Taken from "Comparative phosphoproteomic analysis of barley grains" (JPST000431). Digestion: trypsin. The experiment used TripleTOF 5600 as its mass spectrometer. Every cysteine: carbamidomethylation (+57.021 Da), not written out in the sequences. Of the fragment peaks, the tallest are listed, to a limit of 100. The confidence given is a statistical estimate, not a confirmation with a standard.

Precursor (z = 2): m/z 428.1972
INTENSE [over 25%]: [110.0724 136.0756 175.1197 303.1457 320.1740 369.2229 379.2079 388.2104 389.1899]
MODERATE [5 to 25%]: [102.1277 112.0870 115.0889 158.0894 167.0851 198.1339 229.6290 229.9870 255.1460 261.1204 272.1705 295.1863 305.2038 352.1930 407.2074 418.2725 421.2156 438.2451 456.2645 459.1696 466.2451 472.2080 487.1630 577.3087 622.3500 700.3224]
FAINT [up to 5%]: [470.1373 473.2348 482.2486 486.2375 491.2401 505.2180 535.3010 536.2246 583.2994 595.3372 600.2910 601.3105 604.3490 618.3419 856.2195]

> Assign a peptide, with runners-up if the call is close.
T[+79.9663]PHAPPR
Assignment confidence: 90%

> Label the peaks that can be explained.
p-H3PO4++ at 379.2079, y3 at 369.2229, b4-H3PO4 at 389.1899, imm H at 110.0724, y1 at 175.1197, b4 at 487.1630, imm R-NH3 at 112.0870, y2 at 272.1705, y2-NH3 at 255.1460, y3-NH3 at 352.1930, y1-NH3 at 158.0894, b5-H3PO4 at 486.2375, b6-H3PO4 at 583.2994

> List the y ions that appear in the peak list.
y1, y2 and y3.

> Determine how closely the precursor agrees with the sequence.
Since the calculated m/z is 428.1973, the error works out to -0.2 ppm.